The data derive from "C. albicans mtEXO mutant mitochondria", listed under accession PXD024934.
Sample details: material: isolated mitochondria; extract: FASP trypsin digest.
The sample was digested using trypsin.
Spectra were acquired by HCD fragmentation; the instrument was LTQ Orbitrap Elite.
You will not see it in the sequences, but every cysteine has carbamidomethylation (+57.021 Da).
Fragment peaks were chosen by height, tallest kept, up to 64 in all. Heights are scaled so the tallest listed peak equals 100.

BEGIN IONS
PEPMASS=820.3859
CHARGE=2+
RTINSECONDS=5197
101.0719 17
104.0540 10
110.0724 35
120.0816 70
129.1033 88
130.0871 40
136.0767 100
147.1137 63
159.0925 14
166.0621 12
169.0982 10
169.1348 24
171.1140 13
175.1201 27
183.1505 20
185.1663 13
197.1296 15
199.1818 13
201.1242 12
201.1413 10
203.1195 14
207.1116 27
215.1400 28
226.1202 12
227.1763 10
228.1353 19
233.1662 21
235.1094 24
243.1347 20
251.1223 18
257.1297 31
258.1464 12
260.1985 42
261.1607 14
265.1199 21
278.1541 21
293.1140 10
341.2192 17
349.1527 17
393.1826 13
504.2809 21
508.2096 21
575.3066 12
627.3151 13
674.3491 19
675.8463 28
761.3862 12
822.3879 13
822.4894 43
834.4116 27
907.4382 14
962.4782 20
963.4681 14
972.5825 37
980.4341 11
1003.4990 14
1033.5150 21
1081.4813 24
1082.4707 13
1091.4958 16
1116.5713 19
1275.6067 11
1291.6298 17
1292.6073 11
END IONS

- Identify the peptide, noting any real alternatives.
  YANPLTEETLN[Deamidated]DMK (99%)

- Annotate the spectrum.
  104.0540 is imm(M), 129.1033 is y_1-H2O, 130.0871 is y_1-NH3, 136.0767 is imm(Y), 147.1137 is y_1, 207.1116 is a_2, 235.1094 is b_2, 278.1541 is y_2, 349.1527 is b_3, 393.1826 is y_3, 508.2096 is y_4, 980.4341 is y_8, 1081.4813 is y_9, 1291.6298 is y_11